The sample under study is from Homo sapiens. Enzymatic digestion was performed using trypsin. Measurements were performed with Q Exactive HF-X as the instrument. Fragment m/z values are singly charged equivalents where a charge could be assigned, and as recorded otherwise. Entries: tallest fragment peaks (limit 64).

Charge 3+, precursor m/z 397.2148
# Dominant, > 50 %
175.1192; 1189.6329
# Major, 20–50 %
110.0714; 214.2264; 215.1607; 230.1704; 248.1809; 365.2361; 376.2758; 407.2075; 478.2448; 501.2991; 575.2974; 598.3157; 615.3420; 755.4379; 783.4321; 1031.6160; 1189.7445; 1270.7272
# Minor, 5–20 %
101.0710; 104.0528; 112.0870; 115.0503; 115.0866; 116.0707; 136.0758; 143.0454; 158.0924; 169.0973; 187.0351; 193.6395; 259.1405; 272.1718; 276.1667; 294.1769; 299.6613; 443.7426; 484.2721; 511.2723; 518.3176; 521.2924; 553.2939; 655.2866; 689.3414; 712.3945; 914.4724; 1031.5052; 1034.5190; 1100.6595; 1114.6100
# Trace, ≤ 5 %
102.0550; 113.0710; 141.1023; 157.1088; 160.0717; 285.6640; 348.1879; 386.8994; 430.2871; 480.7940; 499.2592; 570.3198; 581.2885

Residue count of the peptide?
Residues: 8.

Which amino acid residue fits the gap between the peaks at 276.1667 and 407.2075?
Here the gap is 131.0408, a match for methionine (M) with its residue mass of 131.0405.

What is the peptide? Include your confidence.
[TMT6plex]-RDNPAMTR (confidence 99%)

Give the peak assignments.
[(175.1192, "y1+"), (276.1667, "y2+"), (407.2075, "y3+"), (478.2448, "y4+"), (575.2974, "y5+"), (689.3414, "y6+"), (193.6395, "b1++"), (501.2991, "b2+"), (615.3420, "b3+"), (712.3945, "b4+"), (783.4321, "b5+"), (914.4724, "b6+"), (157.1088, "y1-H2O+"), (158.0924, "y1-NH3+"), (259.1405, "y2-NH3+"), (484.2721, "b2-NH3+"), (598.3157, "b3-NH3+"), (299.6613, "b3-NH3++"), (348.1879, "b4-NH3++"), (499.2592, "b7-H2O++"), (755.4379, "a5+"), (1189.6329, "precursor+"), (104.0528, "immonium M"), (112.0870, "immonium R-NH3"), (230.1704, "whole tag")]

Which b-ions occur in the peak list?
b1, b2, b3, b4, b5 and b6.

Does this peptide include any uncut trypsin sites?
Uncut after R1; total 1.